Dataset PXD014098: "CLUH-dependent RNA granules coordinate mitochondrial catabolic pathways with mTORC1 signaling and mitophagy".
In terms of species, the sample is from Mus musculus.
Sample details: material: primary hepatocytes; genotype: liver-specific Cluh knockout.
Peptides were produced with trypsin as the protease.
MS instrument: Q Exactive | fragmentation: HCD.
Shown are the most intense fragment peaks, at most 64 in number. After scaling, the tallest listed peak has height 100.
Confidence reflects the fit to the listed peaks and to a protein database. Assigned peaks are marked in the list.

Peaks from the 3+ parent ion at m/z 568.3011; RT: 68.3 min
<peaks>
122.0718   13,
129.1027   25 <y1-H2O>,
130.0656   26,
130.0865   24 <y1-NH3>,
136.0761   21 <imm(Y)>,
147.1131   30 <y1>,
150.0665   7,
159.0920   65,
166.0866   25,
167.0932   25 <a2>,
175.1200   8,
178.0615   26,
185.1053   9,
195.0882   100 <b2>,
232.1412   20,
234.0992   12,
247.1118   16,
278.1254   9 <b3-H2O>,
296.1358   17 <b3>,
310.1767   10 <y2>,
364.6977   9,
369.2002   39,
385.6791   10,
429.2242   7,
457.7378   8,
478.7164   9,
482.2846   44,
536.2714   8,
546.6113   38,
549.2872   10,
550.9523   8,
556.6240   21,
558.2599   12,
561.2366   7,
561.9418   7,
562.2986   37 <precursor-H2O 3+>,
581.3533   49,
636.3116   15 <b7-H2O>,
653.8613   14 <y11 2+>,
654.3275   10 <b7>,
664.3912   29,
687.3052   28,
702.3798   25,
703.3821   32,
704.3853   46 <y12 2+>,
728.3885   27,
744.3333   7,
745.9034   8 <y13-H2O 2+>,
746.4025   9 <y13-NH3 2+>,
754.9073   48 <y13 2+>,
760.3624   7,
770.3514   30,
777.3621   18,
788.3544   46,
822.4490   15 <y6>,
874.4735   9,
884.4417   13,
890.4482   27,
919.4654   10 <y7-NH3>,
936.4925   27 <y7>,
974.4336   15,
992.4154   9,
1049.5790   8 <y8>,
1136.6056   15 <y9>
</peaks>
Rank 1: GHTTGLSLNNERLYK, probability 99%
Modifications: none | Precursor error: +1.0 ppm | Matched intensity: 38% | Cleavages seen: 9 of 14 | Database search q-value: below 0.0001 | Protein match: Microsomal triglyceride transfer protein large subunit (Mttp, O08601) | Protein positions: 21-35 | Organism: Mus musculus
Further peaks fit a co-eluting peptide: RNSAEETWM[Oxidation]VIHGR (3+, m/z 567.94): y1 175.1200, y2 232.1412, y3 369.2002, b4 429.2242, y4 482.2846, y5 581.3533, b6 687.3052, y6 728.3885, b7 788.3544, b8 974.4336